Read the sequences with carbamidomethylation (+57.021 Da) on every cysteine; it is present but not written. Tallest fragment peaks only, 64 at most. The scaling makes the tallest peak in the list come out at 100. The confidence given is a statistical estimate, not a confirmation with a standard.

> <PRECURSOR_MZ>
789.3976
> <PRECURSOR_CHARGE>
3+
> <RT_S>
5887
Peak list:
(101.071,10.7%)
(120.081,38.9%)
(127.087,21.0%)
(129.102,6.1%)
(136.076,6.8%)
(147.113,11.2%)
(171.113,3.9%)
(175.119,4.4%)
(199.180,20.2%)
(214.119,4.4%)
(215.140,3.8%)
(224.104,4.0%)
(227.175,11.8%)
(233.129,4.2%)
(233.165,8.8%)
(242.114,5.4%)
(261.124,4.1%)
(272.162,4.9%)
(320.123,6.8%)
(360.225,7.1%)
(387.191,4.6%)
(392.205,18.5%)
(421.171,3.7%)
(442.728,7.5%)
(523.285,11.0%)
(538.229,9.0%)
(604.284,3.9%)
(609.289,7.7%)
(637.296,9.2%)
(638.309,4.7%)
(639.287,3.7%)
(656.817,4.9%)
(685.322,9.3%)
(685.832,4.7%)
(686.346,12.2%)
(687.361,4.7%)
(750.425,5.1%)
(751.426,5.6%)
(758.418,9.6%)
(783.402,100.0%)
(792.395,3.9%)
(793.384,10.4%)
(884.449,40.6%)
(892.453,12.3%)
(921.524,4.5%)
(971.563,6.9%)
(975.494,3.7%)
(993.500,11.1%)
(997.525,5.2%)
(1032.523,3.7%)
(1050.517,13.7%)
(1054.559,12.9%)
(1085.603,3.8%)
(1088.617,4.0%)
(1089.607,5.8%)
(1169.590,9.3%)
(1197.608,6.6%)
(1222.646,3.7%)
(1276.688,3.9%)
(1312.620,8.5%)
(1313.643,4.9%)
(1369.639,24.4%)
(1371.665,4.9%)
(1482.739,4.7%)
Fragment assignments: 147.113 [y1+], 360.225 [y3+], 523.285 [y4+], 686.346 [y5+], 783.402 [y6+], 392.205 [y6++], 884.449 [y7+], 442.728 [y7++], 997.525 [y8+], 1054.559 [y9+], 1169.590 [y10+], 227.175 [b2+], 793.384 [b7+], 892.453 [b8+], 993.500 [b9+], 1050.517 [b10+], 1197.608 [b11+], 1312.620 [b12+], 656.817 [b12++], 1369.639 [b13+], 685.322 [b13++], 1482.739 [b14+], 792.395 [b15++], 129.102 [y1-H2O+], 975.494 [b9-H2O+], 1032.523 [b10-H2O+], 199.180 [a2+], 171.113 [internal GL], 214.119 [internal NV], 215.140 [internal LT], 233.129 [internal PY-CO], 261.124 [internal PY], 272.162 [internal GLT], 320.123 [internal GFD], 387.191 [internal DGLT], 421.171 [internal TGFD], 538.229 [internal PYYN], 637.296 [internal PYYNV], 101.071 [Imm-Q], 120.081 [Imm-F], 136.076 [Imm-Y]
Match: LLQEGHDVTGFDGLTPYYNVK (99%)
Modifications: none; Theoretical neutral mass: 2365.1590 Da; Precursor mass error: +5.0 ppm; Intensity explained: 79%; Bond coverage: 14 of 20; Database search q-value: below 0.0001; Observed mass: 2365.171 Da

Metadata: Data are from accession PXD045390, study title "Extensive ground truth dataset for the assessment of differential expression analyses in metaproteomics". The proteins underwent trypsin digestion. Mass spectrometer: Orbitrap Exploris 480. Fragmentation method: HCD.